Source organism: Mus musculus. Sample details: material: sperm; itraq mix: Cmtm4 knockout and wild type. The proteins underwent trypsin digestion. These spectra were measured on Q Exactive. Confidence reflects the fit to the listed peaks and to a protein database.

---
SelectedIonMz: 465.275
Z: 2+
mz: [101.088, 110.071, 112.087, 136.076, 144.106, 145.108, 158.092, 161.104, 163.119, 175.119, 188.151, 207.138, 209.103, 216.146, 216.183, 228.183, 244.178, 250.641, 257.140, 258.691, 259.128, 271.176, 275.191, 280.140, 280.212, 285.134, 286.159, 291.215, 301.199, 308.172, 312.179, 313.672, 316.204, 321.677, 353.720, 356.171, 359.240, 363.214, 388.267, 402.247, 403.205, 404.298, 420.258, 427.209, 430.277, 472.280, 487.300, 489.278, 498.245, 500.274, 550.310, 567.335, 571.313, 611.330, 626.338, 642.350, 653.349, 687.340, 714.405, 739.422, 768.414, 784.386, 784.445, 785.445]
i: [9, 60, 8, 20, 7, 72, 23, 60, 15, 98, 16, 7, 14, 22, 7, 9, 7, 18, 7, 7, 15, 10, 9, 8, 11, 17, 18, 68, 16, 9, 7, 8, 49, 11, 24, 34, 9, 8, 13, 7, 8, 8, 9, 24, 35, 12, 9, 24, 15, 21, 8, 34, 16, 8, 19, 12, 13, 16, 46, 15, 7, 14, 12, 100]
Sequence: (itraq4)-AFHAALR
Conf.: 0.99
Chemical formula: C40[13C]3H68N13[15N]O9 | Bonds covered: 6 of 6 | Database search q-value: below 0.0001 | From protein: Actin-related protein 2/3 complex subunit 5-like protein (Arpc5l, Q9D898) | Position in protein: 56-62 | Measured neutral mass: 928.535 Da | Residues the ladder does not order: none
Annotated peaks: {"Imm-H": 110.071, "Imm-R-NH3": 112.087, "intact tag": 145.108, "y1-NH3+": 158.092, "y1+": 175.119, "a1+": 188.151, "b1+": 216.146, "y2-NH3+": 271.176, "int HAA": 280.140, "b4++": 286.159, "b5++": 321.677, "int FHA": 356.171, "y3+": 359.240, "b2+": 363.214, "int FHAA": 427.209, "y4+": 430.277, "a3+": 472.280, "b3+": 500.274, "y5-NH3+": 550.310, "y5+": 567.335, "b4+": 571.313, "b5+": 642.350, "y6+": 714.405}